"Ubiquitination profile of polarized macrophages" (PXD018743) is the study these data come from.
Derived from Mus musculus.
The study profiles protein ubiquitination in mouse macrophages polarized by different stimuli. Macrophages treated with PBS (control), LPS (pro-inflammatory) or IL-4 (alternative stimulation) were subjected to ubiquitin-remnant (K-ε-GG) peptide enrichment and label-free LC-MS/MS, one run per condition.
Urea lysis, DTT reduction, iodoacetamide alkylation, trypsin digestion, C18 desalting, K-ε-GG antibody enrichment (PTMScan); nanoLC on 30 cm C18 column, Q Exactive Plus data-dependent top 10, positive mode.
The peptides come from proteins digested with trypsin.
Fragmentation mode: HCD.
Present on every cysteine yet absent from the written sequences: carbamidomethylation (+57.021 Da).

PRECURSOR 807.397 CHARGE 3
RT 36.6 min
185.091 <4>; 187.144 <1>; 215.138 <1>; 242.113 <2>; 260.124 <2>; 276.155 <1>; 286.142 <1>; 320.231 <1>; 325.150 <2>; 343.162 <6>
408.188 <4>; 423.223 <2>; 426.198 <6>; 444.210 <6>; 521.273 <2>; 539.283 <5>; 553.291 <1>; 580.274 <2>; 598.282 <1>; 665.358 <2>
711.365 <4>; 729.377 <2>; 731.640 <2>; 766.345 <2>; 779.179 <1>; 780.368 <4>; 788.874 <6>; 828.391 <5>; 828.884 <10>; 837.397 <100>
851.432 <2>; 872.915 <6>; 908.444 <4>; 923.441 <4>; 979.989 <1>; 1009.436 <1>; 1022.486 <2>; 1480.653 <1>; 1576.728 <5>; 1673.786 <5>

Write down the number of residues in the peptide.
Number of residues: 23.

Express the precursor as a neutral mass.
Evaluating 3 × (m/z − 1.00728) gives 2419.169 Da.

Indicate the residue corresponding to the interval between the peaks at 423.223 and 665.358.
The gap equals 242.135 and corresponds to lysine (K) with a diglycine remnant of ubiquitin, which has a residue mass of 242.138.

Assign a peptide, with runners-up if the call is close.
SATTTITAPPSGGQQNGGEK(gg)FEK
Assignment confidence: 99%

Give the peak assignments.
internal-PS (185.091); internal-TI-CO (187.144); internal-TI (215.138); b3-H2O (242.113); b3 (260.124); y2 (276.155); b4-H2O (343.162); y3 (423.223); b5-H2O (444.210); y4 (665.358); b8-H2O (729.377); y14-NH3++ (780.368); y14++ (788.874); y15-H2O++ (828.391); y15-NH3++ (828.884); y15++ (837.397); y6 (851.432); y16++ (872.915); y7 (908.444); y17++ (923.441); y18++ (979.989); y8 (1022.486); y14 (1576.728); y15 (1673.786)

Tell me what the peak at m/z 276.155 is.
Ion: y2. m/z: 276.155. Corresponds to the last 2 residues (EK), charge 1+.